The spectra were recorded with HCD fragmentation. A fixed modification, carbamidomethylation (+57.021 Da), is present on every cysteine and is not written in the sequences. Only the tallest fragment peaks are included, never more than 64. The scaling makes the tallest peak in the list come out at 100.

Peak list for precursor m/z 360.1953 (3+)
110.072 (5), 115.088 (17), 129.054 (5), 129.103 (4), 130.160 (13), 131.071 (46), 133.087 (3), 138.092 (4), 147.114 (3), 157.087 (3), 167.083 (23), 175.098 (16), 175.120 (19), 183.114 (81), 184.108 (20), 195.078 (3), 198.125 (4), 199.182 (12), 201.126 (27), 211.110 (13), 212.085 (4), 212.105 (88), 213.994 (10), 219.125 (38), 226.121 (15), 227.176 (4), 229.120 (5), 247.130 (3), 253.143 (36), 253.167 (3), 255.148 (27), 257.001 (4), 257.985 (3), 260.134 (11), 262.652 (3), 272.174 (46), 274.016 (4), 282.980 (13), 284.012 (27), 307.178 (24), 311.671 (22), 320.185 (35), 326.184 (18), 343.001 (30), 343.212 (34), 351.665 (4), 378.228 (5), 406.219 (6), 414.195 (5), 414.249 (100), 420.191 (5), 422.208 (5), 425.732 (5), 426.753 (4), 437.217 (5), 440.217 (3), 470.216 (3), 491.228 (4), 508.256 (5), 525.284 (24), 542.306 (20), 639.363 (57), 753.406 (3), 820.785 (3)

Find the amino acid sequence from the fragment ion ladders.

Precursor neutral mass is 1077.564 Da (m/z 360.1953, charge state 3+).

y series, read from the C-terminus, beginning at water plus a proton (19.018):
y1 175.120: +156.102 = R
y2 272.174: +97.054 = P
y3 343.212: +71.038 = A
y4 414.249: +71.037 = A
y5 542.306: +128.057 = Q
y6 639.363: +97.057 = P
y7 753.406: +114.043 = N
Going from the last y ion to the whole peptide (MH+): 325.17 = an open gap

Starting from a proton (1.007), the b series reads from the N-terminus:
b2 229.120: +228.113 = a gap that could be D + L/I, or E + V, or M + P
b4 440.217: +211.097 = a gap that could be N + P

Joining the ladders at b 229.120 and y 753.406: 97.05 = P

These steps get as far as [228.113 Da]PNPQAAPR, leaving the gaps open.

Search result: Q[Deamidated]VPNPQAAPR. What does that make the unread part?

The gap of 228.113 is Q[Deamidated]V, calculated 228.111.
Whole peptide: calculated 1077.557 Da, measured 1077.564.

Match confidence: firm
Fragment ions:
- 175.120: y_1
- 184.108: PN-CO internal
- 198.125: PQ-CO internal
- 201.126: a_2
- 211.110: b_2-H2O
- 212.105: PN internal
- 226.121: PQ internal
- 229.120: b_2
- 255.148: y_2-NH3
- 272.174: y_2
- 311.671: y_6-NH3++
- 320.185: y_6++
- 326.184: y_3-NH3
- 343.212: y_3
- 414.249: y_4
- 422.208: b_4-H2O
- 425.732: y_8++
- 437.217: PNPQ internal
- 440.217: b_4
- 508.256: PNPQA internal
- 525.284: y_5-NH3
- 542.306: y_5
- 639.363: y_6
- 753.406: y_7